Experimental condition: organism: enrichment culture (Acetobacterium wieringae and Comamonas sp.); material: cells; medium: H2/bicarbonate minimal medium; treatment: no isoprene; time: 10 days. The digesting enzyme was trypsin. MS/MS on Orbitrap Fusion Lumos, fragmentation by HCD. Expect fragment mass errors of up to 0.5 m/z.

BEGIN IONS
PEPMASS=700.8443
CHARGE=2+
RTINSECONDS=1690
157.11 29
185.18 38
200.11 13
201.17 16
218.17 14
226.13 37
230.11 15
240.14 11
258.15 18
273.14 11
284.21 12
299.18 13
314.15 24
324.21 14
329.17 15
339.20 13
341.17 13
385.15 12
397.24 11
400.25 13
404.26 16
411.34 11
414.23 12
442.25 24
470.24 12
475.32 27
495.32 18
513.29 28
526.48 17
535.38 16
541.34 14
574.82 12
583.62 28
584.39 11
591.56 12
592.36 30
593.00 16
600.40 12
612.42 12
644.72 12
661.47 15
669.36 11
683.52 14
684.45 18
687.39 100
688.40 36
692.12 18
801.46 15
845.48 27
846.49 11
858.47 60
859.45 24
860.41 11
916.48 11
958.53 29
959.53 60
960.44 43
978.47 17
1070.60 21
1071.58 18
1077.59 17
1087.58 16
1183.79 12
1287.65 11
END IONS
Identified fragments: y2 +AK 218.17 | y3 +W 404.26 | y4 +A 475.32 | y6 +PD 687.39 | y7 +N 801.46 | y8 +G 858.47 | y9 +T 959.53 | y10 +Q 1087.58 | y12 +AE 1287.65 | b2 +LA 185.18 | b3 +E 314.15 | b4 +Q 442.25 | b6 +TG 600.40 | y2-18 200.11 | y2-17 201.17 | y6-18 669.36 | a2 157.11 | a4 414.23 | precursor-18^2+ 692.12 | y6 isotope 688.40 | y8 isotope 859.45 | y9 isotope 960.44
First choice: LAEQTGNPDAWAK (prob. 99%)
Elemental formula: C61H93N17O21
Monoisotopic mass: 1399.6732 Da
Error: +0.6 ppm
Intensity explained: 48%
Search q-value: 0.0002